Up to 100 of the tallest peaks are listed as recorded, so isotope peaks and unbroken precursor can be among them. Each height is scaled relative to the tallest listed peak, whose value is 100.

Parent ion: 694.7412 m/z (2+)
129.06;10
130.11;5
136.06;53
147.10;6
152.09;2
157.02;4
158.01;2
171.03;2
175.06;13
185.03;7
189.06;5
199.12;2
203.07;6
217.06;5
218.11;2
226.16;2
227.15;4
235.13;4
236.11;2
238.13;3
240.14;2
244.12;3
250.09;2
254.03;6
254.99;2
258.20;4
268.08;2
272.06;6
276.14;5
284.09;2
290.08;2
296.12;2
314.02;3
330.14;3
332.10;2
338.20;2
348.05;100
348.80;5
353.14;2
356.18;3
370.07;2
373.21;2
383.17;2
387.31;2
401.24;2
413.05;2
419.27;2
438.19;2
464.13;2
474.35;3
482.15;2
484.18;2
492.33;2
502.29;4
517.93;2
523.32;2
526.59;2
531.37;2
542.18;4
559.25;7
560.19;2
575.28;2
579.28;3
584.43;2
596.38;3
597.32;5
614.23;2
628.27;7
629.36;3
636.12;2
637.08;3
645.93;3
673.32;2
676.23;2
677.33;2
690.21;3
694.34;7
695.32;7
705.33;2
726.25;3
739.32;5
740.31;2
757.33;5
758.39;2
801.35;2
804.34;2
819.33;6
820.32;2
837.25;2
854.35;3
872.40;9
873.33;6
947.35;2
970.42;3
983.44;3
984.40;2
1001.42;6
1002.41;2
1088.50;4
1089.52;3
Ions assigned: 147.10 y1, 276.14 y2, 502.29 y4, 559.25 y5, 726.25 y6, 970.42 y8, 203.07 b2, 290.08 b3, 129.06 y1-H2O, 258.20 y2-H2O, 628.27 y6-H3PO4, 757.33 y7-H3PO4, 872.40 y8-H3PO4, 1001.42 y9-H3PO4, 1088.50 y10-H3PO4, 185.03 b2-H2O, 272.06 b3-H2O, 175.06 a2, 560.19 y5 isotope, 629.36 y6-H3PO4 isotope, 758.39 y7-H3PO4 isotope, 873.33 y8-H3PO4 isotope, 1002.41 y9-H3PO4 isotope, 1089.52 y10-H3PO4 isotope
Candidate sequences: {"DSSEDES[+79.9663]GPEEK": 0.98}
Molecular formula: C50H78N13O31P | Error: +1.0 ppm | Matched intensity: 26% | From protein: ADP-ribose glycohydrolase MACROD2 (Macrod2, Q3UYG8) | Position in protein: 282-293 | Protein's organism: Mus musculus | Neutral mass: 1387.468 Da | Residues the ladder does not order: D1-S2, D5-E6, P9-E10

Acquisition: The origin of the sample is Mus musculus. The spectra were recorded on Orbitrap Fusion Lumos. Fragment tolerance: 0.5 m/z.